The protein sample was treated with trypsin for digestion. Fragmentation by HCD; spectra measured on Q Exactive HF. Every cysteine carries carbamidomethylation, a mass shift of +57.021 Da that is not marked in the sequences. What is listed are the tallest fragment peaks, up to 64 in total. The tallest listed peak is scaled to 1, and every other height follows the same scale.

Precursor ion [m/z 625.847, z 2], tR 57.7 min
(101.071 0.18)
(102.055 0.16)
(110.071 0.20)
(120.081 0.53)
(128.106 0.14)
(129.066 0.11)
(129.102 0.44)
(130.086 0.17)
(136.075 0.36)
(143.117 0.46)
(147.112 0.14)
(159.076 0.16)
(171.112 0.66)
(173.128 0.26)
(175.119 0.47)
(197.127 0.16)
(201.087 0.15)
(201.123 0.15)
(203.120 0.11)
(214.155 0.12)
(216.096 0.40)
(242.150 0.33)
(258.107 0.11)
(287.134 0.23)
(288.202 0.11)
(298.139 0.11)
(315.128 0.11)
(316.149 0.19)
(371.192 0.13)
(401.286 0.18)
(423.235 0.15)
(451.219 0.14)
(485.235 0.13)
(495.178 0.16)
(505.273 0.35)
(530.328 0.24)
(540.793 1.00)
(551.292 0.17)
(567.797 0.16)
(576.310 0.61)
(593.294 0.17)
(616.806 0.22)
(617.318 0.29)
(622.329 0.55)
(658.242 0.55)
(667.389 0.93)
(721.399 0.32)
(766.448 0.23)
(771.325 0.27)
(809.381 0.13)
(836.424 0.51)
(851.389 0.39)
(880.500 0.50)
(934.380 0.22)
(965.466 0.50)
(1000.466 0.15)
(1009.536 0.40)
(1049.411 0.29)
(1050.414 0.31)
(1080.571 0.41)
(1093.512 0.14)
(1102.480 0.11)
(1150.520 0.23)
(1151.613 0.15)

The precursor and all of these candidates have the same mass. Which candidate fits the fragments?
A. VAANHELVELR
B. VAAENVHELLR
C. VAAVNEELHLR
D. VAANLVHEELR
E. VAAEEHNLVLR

B, namely VAAENVHELLR.

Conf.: 99%
Peaks accounted for: 102.055 -> Imm-E, 110.071 -> Imm-H, 143.117 -> a2, 171.112 -> b2, 175.119 -> y1, 201.087 -> AE internal, 214.155 -> a3, 242.150 -> b3, 288.202 -> y2, 315.128 -> AEN internal, 371.192 -> b4, 401.286 -> y3, 485.235 -> b5, 505.273 -> y8²⁺, 530.328 -> y4, 540.793 -> y9²⁺, 567.797 -> y10-NH3²⁺, 576.310 -> y10²⁺, 667.389 -> y5, 766.448 -> y6, 880.500 -> y7, 1009.536 -> y8, 1080.571 -> y9, 1151.613 -> y10